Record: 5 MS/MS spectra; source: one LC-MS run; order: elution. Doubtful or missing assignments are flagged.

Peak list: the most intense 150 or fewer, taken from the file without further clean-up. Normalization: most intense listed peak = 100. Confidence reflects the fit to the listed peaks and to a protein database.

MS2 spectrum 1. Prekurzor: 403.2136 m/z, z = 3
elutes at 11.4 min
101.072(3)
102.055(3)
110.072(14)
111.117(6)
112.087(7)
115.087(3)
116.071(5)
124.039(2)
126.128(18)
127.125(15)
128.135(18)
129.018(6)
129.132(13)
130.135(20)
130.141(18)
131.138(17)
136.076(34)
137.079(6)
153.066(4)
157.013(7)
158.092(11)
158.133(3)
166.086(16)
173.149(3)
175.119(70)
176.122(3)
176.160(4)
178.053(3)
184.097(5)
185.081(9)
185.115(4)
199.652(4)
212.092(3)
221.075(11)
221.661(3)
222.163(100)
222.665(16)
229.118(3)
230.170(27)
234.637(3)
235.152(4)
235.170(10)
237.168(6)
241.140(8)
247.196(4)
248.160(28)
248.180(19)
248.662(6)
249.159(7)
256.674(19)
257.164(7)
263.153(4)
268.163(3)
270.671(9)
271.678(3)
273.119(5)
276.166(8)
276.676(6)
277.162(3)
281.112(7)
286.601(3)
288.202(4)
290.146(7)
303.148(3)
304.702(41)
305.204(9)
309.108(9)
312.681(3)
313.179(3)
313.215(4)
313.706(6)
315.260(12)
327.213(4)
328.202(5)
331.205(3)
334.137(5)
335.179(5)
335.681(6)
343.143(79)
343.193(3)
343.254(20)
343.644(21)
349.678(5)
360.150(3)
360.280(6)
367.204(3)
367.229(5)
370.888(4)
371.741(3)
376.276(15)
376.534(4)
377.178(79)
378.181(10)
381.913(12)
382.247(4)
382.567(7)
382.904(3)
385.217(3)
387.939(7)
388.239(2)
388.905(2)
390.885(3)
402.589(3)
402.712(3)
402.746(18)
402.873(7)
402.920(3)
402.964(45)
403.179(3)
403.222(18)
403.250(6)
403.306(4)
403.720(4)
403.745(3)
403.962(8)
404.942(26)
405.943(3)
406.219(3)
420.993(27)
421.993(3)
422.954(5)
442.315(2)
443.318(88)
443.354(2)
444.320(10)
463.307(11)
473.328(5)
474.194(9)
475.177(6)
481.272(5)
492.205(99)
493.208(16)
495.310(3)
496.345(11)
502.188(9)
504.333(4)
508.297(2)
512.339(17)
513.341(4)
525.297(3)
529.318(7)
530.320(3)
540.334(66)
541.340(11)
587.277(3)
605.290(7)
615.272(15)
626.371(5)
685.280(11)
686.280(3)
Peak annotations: -
Proposed peptide: unassigned

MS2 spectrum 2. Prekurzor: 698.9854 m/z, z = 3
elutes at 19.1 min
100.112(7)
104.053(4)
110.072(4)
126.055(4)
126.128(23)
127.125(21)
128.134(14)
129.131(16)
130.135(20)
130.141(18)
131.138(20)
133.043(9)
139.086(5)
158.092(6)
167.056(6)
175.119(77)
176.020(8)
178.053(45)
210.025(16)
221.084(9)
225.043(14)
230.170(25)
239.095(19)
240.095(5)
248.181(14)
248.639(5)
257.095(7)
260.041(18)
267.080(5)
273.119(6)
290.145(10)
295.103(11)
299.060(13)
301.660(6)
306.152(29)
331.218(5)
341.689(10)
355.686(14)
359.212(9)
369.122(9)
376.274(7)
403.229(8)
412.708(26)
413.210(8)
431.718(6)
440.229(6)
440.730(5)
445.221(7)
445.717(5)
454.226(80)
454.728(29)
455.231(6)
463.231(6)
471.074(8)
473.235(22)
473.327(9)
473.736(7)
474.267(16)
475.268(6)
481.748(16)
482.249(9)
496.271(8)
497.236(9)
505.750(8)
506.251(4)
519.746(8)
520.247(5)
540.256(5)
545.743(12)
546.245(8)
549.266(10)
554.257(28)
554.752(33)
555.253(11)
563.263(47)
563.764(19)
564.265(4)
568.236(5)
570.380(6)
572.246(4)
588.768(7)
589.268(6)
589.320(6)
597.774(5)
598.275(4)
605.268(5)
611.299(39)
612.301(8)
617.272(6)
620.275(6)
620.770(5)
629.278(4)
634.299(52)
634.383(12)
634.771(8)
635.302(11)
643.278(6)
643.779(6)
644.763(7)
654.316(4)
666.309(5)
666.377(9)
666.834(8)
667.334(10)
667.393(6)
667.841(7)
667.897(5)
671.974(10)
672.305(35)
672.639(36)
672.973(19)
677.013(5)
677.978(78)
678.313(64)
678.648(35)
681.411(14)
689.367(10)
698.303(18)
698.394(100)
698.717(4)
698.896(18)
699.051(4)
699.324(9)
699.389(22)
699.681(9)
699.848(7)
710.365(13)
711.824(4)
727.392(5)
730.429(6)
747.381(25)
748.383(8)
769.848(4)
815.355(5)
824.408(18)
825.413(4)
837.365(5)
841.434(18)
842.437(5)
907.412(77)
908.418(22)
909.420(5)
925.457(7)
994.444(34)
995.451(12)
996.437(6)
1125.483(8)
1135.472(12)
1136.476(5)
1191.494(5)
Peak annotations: -
Proposed peptide: unknown

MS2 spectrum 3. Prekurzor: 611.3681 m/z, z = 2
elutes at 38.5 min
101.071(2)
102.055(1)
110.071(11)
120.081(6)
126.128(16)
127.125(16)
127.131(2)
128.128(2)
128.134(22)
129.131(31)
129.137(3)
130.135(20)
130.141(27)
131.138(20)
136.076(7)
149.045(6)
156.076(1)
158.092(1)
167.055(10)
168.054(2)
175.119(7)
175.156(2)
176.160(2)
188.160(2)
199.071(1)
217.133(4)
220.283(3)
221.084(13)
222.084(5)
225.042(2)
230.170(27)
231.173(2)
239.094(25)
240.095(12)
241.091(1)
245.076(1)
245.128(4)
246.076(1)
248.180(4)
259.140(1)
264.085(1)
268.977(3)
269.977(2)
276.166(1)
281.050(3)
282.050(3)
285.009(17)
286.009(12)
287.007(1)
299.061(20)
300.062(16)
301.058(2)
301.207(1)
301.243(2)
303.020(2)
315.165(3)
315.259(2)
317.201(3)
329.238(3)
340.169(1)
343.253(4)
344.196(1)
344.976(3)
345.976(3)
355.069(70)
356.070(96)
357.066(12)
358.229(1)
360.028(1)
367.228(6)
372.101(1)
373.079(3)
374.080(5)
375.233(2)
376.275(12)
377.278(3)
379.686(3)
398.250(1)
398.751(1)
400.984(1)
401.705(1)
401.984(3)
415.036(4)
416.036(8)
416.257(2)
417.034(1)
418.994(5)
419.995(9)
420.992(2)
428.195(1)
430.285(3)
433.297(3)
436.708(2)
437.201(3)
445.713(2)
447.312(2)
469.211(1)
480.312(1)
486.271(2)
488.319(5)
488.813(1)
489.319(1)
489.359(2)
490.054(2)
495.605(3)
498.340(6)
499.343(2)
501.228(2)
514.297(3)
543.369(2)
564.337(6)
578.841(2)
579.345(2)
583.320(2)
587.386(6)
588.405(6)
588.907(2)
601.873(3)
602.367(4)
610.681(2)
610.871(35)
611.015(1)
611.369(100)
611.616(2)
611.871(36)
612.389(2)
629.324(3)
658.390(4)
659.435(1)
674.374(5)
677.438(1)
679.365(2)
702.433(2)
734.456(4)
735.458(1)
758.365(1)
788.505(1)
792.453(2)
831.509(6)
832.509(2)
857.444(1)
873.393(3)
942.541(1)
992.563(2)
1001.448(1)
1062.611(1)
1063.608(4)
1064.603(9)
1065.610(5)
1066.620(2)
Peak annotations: -
Proposed peptide: none found

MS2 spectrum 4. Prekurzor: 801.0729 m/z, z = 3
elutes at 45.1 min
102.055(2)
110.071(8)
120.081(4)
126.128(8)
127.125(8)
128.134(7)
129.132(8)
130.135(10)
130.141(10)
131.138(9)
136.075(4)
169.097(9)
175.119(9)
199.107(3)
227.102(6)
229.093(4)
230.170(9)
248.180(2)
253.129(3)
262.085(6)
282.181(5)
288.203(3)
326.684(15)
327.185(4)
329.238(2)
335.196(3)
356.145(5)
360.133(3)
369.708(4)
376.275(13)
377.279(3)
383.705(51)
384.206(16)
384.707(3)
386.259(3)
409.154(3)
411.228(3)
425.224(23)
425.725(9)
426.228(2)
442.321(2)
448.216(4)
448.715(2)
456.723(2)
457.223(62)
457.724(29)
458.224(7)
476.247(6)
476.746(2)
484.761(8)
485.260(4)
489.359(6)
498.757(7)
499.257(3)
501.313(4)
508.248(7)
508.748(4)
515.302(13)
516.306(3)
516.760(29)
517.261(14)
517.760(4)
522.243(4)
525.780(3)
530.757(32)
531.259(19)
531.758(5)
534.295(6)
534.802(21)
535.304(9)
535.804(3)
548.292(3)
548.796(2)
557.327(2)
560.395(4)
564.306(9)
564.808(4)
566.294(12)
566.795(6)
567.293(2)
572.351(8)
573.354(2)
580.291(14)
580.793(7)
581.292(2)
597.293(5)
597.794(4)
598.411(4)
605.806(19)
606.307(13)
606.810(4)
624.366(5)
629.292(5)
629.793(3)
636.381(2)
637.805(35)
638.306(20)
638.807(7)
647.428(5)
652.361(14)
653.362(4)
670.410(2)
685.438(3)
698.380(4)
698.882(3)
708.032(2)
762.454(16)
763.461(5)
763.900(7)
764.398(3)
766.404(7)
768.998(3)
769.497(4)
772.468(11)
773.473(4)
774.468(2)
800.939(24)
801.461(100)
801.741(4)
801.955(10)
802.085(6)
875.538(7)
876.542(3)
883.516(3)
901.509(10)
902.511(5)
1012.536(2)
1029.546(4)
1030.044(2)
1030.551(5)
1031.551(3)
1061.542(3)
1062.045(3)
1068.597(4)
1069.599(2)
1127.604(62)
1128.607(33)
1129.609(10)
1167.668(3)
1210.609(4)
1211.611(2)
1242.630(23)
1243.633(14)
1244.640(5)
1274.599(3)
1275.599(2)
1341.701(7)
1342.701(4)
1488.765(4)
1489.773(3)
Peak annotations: -
Proposed peptide: not identified

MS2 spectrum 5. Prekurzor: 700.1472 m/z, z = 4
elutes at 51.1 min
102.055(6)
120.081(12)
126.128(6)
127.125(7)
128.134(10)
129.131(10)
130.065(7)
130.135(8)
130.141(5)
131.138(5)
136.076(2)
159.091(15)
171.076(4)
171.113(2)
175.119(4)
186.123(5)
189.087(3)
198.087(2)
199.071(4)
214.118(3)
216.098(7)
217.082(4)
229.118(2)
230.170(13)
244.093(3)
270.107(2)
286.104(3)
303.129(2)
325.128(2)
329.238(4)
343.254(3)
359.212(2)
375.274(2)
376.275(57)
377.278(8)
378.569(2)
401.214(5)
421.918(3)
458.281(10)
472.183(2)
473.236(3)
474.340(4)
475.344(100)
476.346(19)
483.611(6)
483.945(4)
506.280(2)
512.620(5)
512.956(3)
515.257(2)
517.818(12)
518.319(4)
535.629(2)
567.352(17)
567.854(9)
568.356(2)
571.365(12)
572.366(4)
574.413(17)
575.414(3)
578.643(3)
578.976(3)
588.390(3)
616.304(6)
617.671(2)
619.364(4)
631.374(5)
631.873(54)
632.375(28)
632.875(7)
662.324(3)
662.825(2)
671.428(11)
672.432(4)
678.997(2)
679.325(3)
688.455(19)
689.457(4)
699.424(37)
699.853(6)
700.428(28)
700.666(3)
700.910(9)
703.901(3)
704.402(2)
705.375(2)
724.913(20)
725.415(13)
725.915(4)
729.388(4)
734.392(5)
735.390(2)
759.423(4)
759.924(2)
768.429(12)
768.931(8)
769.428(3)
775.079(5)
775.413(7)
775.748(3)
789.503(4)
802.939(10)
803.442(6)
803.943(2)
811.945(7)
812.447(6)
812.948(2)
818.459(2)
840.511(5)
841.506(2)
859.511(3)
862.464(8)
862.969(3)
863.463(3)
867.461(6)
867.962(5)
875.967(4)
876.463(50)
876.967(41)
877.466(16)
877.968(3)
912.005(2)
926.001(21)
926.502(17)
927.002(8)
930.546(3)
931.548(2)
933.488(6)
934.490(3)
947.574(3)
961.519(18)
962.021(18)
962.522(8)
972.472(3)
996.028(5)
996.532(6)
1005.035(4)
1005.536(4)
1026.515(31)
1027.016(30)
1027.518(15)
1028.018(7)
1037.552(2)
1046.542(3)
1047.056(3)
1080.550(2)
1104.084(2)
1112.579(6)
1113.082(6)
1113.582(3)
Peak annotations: -
Proposed peptide: none found

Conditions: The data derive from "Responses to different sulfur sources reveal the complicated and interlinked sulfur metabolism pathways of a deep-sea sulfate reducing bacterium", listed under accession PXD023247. In terms of species, the sample is from Oceanidesulfovibrio marinus. Recorded for this sample: run type: fraction series; strain: CS1; material: cells. The enzyme used for digestion was trypsin. MS2 spectra: HCD, acquired on Q Exactive Plus.